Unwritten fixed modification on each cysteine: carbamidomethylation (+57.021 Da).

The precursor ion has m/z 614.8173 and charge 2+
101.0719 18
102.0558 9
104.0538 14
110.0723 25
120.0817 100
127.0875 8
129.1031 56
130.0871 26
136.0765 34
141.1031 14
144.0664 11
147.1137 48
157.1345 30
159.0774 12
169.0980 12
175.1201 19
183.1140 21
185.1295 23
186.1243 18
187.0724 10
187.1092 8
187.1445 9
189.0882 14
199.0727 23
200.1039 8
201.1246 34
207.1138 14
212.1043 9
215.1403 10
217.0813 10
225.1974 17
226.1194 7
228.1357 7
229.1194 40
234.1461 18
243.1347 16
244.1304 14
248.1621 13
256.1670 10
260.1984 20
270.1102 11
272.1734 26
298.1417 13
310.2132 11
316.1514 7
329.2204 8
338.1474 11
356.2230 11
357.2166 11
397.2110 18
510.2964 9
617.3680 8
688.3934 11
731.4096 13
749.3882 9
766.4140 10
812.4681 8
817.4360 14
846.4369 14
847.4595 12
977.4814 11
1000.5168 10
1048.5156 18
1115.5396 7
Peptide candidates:
- LDSFQQLYSK (0.99)
Mods: none
Elemental formula: C56H85N13O18
Calculated monoisotopic mass: 1227.6136 Da
Error: +5.3 ppm
Matched intensity: 43%
Bonds covered: 8 of 9
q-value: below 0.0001
Protein match: Small ribosomal subunit protein eS7 (RPS7A, Q5AJ93)
Organism: Candida albicans
Fragment matches: 147.1137 y1, 234.1461 y2, 397.2110 y3, 510.2964 y4, 766.4140 y6, 1000.5168 y8, 1115.5396 y9, 229.1194 b2, 316.1514 b3, 129.1031 y1-18, 130.0871 y1-17, 749.3882 y6-17, 298.1417 b3-18, 977.4814 b8-18, 201.1246 a2, 101.0719 Q immonium, 120.0817 F immonium, 136.0765 Y immonium

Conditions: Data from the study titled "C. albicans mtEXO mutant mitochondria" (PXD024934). The sample was prepared from Candida albicans. Conditions of this sample: material: isolated mitochondria; extract: FASP trypsin digest. Protein cleavage by trypsin. Peptides were fragmented with HCD and the spectra were recorded on LTQ Orbitrap Elite.